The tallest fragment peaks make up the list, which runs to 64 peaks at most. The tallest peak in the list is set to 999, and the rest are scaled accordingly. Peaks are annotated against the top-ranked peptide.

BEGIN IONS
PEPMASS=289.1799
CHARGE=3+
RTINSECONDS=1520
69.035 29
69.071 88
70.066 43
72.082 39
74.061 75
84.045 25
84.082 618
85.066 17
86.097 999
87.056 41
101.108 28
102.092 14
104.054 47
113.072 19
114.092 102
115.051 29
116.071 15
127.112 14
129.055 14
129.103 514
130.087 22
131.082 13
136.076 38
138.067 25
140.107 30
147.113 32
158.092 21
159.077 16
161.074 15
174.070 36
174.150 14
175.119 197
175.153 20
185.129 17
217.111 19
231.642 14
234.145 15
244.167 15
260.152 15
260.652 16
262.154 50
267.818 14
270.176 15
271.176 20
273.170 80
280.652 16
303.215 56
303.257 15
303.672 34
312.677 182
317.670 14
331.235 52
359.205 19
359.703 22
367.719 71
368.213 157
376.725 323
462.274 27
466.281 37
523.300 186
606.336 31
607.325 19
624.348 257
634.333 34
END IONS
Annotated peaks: y(1) +R at 175.12, y(2) +K at 303.22, y(3) +Y at 466.28, y(4) +G at 523.30, y(4)^2+ at 262.15, y(5) +T at 624.35, y(5)^2+ at 312.68, y(6)^2+ +K at 376.73, y(1)-17 at 158.09, y(5)-18 at 606.34, y(5)-17 at 607.33, y(5)-18^2+ at 303.67, y(6)-18^2+ at 367.72, y(6)-17^2+ at 368.21, int TG-28 at 131.08, int TG at 159.08, imm. T at 74.06, imm. K-17 at 84.08, imm. L/I at 86.10, imm. K at 101.11, imm. Y at 136.08
Candidate sequences:
#1 IKTGYKR: 0.99
Modifications: none | Precursor mass error: -0.3 ppm | Intensity explained: 67% | Protein match: Non-selective voltage-gated ion channel VDAC1 (VDAC1, P21796)

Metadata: The specimen is from Homo sapiens. Sample details: strain: U2OS; material: cells (histone gel bands from total extract). Digestion was done with trypsin. Fragmentation by HCD; spectra measured on Q Exactive HF.